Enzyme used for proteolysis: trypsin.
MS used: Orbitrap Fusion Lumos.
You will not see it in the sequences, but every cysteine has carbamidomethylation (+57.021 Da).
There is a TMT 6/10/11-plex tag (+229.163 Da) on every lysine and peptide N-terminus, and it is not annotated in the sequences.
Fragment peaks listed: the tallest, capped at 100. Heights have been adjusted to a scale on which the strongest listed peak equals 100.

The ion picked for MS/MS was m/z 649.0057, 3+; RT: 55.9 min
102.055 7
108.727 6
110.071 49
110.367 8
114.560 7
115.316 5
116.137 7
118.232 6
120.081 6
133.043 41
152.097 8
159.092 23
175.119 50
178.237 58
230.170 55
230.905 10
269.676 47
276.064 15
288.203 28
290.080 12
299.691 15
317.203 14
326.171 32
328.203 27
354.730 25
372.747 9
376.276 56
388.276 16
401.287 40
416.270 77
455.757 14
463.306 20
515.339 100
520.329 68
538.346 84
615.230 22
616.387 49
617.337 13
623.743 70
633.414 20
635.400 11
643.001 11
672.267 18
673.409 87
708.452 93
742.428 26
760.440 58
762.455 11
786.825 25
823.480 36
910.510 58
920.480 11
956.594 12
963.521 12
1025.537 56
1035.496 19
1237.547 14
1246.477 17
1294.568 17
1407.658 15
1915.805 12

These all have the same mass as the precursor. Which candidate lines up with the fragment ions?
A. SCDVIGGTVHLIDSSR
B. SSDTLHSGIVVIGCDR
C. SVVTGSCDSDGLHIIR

The answer is C, SVVTGSCDSDGLHIIR.

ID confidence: high, 99%
Identified fragments: y1 175.119 | y2 288.203 | y3 401.287 | y4 538.346 | y4++ 269.676 | y6 708.452 | y6++ 354.730 | y7 823.480 | y8 910.510 | y8++ 455.757 | y9 1025.537 | b1 317.203 | b2 416.270 | b3 515.339 | b4 616.387 | b5 673.409 | b6 760.440 | b8 1035.496 | b10 1237.547 | b11 1294.568 | b12 1407.658 | b6-H2O 742.428 | a2 388.276 | parent-H2O+++ 643.001 | internal-CD 276.064 | imm. H 110.071 | imm. C(cam) 133.043 | tag ion 230.170